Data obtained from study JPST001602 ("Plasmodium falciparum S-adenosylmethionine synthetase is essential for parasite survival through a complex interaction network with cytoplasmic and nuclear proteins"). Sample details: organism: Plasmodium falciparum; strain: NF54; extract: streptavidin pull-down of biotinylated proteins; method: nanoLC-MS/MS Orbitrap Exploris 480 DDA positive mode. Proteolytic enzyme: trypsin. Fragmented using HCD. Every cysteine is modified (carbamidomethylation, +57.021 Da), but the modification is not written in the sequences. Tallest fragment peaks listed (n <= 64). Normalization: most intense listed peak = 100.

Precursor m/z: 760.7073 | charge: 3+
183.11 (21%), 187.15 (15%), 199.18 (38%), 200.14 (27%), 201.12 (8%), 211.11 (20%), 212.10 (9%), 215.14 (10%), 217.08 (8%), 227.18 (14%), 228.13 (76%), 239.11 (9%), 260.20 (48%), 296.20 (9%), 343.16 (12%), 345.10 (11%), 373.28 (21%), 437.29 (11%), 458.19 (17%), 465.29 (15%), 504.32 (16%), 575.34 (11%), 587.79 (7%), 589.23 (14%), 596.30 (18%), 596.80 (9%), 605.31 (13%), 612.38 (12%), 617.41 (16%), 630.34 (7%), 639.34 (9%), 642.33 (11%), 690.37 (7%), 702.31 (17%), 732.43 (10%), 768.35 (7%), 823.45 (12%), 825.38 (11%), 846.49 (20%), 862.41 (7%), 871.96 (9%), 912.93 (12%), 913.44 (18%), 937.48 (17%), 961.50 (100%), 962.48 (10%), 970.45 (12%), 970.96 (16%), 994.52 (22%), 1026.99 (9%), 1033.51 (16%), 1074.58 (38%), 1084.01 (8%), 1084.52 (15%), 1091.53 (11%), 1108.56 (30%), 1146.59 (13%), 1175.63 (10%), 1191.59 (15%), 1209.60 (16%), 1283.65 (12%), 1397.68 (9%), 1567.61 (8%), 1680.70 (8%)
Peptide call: INLDTYYNHLDDIDSDIIK, probability 99%
PTMs: none
Formula: C101H154N24O36
Precursor mass error: +1.9 ppm
Explained intensity: 37%
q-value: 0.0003
Neutral mass: 2279.100 Da
Termini: one end was not made by the enzyme
Order not shown by the fragments: D11-I13, S15-D16, I18-K19
Interpreted peaks: 228.13 b2, 260.20 y2, 200.14 a2, 373.28 y3, 211.11 b2-NH3, 913.44 y15(2+)+i, 1033.51 y9, 970.96 y16(2+)+i, 1084.52 y18(2+)+i, 187.15 y3(2+), 1146.59 y10, 343.16 internal NLD, 912.93 y15(2+), 970.45 y16(2+), 1283.65 y11, 575.34 y5, 642.33 y11(2+), 1397.68 y12, 1026.99 y17(2+), 1084.01 y18(2+), 862.41 y14(2+), 690.37 y6